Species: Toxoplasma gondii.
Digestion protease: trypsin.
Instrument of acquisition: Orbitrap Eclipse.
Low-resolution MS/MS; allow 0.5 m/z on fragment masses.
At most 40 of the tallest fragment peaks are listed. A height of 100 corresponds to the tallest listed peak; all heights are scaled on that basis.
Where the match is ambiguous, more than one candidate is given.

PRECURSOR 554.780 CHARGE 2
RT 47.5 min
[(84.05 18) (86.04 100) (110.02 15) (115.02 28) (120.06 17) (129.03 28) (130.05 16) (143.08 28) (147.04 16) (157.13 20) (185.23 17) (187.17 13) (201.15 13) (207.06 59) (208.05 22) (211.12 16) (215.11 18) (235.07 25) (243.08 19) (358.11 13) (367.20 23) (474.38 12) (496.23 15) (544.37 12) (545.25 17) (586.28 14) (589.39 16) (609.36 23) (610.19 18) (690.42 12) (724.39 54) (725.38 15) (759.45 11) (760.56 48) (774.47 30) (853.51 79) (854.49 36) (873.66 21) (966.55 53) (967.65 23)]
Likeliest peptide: AALEDLEGYK
Probability correct: 0.99
PTMs: none
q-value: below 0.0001
From protein: Myosin-B/C (O00936)
Location: 181-190
Taxon: Toxoplasma gondii
Measured neutral mass: 1107.545 Da
Order not shown by the fragments: E7-Y9
Marked peaks: 86.04 imm(L/I); 853.51 y7; 724.39 y6; 966.55 y8; 854.49 y7 13C; 143.08 b2; 115.02 a2; 367.20 y3 or b4-H2O; 967.65 y8 13C; 609.36 y5; 147.04 y1; 496.23 y4; 725.38 y6 13C